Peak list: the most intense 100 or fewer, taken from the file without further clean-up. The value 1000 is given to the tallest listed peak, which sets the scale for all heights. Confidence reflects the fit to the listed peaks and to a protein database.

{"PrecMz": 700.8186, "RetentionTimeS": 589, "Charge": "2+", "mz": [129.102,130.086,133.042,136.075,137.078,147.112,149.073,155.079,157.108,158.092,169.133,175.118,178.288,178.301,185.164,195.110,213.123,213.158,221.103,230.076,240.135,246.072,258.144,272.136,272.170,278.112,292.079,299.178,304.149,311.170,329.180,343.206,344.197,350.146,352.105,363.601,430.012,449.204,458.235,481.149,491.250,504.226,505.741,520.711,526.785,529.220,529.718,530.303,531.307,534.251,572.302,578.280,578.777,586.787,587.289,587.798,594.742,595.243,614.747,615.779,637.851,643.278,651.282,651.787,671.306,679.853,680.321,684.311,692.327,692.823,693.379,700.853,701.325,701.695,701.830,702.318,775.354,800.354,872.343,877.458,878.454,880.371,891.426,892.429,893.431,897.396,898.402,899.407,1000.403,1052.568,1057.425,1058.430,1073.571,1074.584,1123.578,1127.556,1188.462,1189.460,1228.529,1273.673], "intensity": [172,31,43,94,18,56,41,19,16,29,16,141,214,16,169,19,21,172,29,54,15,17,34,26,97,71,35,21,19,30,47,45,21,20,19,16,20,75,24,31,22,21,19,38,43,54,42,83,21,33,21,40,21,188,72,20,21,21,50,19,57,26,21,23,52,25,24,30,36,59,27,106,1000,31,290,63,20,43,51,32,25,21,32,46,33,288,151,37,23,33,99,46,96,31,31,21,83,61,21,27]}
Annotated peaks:
ion	m/z
imm C(cam)	133.042
y1-H2O	157.108
y1-NH3	158.092
y1	175.118
a2	185.164
b2	213.158
b3	344.197
y7 2+	449.204
b4	504.226
y8-NH3 2+	520.711
y8 2+	529.220
y8 2+ isotope	529.718
y4	534.251
y9 2+	594.742
y9 2+ isotope	595.243
y10 2+	651.282
y10 2+ isotope	651.787
y5	671.306
y6	800.354
y7-NH3	880.371
y7	897.396
y7 isotope	898.402
y7 2nd isotope	899.407
y8	1057.425
y8 isotope	1058.430
y9	1188.462
y9 isotope	1189.460
Best match: VLMC[Carbamidomethyl]PEHETER 99%
Chemical formula: C57H93N17O20S2 | Monoisotopic mass: 1399.6224 Da | Mass error: +0.2 ppm | Cleavages seen: 8 of 10 | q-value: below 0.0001 | From protein: E3 ubiquitin-protein ligase Trim36 (Trim36, Q80WG7)

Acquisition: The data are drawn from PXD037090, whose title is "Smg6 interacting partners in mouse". Sample organism: Mus musculus. Sample conditions: material: chromatoid body from testis; genotype: control (Smg6 floxed, Ngn3-Cre negative); extract: DDX4 immunoprecipitation (chromatoid body isolation). The digesting enzyme was trypsin. Instrument used: LTQ Orbitrap Elite. Fragmentation used: HCD.